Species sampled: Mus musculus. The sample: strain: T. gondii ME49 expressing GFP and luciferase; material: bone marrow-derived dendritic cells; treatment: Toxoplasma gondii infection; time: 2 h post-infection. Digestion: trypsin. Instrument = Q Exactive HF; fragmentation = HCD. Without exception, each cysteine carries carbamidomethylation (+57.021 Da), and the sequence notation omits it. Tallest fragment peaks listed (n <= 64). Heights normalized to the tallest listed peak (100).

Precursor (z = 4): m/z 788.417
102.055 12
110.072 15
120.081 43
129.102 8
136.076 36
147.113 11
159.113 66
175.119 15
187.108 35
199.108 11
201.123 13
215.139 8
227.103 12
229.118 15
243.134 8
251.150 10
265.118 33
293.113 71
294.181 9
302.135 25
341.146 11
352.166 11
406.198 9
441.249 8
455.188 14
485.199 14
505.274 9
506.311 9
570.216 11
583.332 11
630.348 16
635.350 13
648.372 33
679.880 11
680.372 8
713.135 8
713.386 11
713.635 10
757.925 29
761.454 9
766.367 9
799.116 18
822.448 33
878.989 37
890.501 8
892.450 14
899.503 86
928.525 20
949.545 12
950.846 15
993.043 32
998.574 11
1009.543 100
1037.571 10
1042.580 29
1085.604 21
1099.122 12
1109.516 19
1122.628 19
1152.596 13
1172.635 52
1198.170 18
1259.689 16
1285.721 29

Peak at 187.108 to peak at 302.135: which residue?
gap=115.027; residue=aspartate (D); residue mass=115.027

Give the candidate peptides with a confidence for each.
SVDPENNPTLVEVLEGVVHLPETVHTAVR
Match confidence: very high, 99%

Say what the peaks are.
{"imm(E)": 102.055, "imm(H)": 110.072, "a_2": 159.113, "y_1": 175.119, "b_2": 187.108, "int PT": 199.108, "int TV": 201.123, "int TL": 215.139, "int PE": 227.103, "int VE": 229.118, "int LE": 243.134, "int HL": 251.150, "b_3": 302.135, "int PEN": 341.146, "int PENN": 455.188, "y_9++": 505.274, "y_5": 583.332, "y_11++": 630.348, "y_12++": 679.880, "y_26++++": 713.135, "y_26++++ isotope": 713.386, "y_26++++ 2nd isotope": 713.635, "y_14++": 757.925, "y_22+++": 799.116, "y_15++": 822.448, "y_16++": 878.989, "y_17++": 928.525, "y_18++": 993.043, "y_9": 1009.543, "y_19++": 1042.580, "y_20++": 1099.122, "y_10": 1122.628, "y_22++": 1198.170, "y_11": 1259.689}
Likely co-fragmented peptide: YEISSVPTFLFFK, charge 2, m/z 789.42; its peaks: y_1 147.113, b_2 293.113, y_2 294.181, b_3 406.198, y_3 441.249, y_7 899.503, y_8 998.574, y_9 1085.604, y_10 1172.635, y_11 1285.721